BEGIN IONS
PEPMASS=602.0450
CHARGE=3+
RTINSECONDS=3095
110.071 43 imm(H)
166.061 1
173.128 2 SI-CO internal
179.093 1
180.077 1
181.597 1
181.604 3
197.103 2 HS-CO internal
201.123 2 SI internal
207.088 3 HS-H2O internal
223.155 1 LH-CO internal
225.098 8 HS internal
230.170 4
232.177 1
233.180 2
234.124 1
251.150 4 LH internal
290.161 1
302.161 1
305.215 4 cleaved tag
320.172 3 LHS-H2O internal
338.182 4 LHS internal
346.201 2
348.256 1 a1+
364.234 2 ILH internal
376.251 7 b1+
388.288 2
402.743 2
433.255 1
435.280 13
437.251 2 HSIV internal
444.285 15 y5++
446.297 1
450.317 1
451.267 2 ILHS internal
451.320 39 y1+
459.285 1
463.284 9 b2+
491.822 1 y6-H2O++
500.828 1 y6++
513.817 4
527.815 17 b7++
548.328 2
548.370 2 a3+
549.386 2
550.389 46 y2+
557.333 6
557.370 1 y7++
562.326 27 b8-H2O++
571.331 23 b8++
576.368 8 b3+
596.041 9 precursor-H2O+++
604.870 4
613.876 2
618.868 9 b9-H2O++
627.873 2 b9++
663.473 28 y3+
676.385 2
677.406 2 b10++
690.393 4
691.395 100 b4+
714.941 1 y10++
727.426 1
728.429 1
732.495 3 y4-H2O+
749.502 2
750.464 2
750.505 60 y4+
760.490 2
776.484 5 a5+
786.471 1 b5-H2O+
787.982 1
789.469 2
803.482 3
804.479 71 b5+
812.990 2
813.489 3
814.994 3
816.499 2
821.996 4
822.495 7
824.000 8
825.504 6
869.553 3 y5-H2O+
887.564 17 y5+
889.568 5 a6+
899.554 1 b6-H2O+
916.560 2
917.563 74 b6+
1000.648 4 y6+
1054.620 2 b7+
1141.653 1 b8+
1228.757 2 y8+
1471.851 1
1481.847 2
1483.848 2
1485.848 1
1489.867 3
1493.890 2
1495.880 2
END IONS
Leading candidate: (+304.21)-ASIDILHSIVK(+304.21)
Probability: 99%
Could also be: none
Modified residues: a TMTpro tag on the N-terminus and a TMTpro tag on K11
Formula: C70[13C]14H144N16[15N]4O22
Calculated monoisotopic mass: 1803.1115 Da
Precursor error: +0.9 ppm
Bond coverage: 10 of 10
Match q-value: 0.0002
Protein: 26S proteasome non-ATPase regulatory subunit 11 (Psmd11, Q8BG32)
Residues: 22-32
Protein's organism: Mus musculus
Measured neutral mass: 1803.113 Da

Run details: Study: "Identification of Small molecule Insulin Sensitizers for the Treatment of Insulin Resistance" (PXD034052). organism=Mus musculus. Conditions of this sample: multiplex: pooled TMTpro-16plex channels of mixed experimental conditions. The proteins underwent trypsin digestion. Data were collected with HCD fragmentation on Orbitrap Eclipse.